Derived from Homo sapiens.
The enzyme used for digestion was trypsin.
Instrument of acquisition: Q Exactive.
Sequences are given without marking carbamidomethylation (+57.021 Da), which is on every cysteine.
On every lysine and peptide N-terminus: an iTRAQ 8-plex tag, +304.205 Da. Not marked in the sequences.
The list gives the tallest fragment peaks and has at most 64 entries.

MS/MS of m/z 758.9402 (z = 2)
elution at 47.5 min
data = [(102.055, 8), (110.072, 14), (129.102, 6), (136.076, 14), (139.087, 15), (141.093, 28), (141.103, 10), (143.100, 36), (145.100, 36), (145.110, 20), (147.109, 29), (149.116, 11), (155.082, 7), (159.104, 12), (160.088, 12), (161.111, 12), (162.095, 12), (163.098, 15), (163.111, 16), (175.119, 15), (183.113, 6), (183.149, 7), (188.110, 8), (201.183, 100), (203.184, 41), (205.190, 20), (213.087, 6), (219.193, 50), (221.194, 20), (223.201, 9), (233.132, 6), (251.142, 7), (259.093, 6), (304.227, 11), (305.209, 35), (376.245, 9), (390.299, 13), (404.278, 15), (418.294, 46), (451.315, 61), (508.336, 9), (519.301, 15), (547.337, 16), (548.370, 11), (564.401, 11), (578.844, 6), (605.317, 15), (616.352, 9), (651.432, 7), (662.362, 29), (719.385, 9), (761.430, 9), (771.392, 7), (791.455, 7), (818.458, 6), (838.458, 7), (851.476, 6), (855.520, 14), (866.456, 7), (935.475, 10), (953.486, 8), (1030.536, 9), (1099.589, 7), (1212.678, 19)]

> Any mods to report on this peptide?
No, none.

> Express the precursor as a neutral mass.
Applying (m/z − 1.00728) × 2 yields 1515.866 Da.

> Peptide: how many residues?
It has 8 residues.

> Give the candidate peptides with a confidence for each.
IEDGFSLK
Assignment confidence: 99%

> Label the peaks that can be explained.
[(451.315, "y_1"), (418.294, "b_1"), (305.209, "whole tag"), (662.362, "b_3"), (547.337, "b_2"), (855.520, "y_5"), (390.299, "a_1"), (564.401, "y_2"), (935.475, "b_6-H2O"), (719.385, "b_4"), (102.055, "imm. E"), (953.486, "b_6"), (866.456, "b_5"), (1099.589, "y_7"), (651.432, "y_3"), (838.458, "a_5")]

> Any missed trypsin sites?
No.

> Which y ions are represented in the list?
y1, y2, y3, y5 and y7.

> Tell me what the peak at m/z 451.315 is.
The m/z 451.315 peak is y_1, meaning the last residue (K), charge 1+.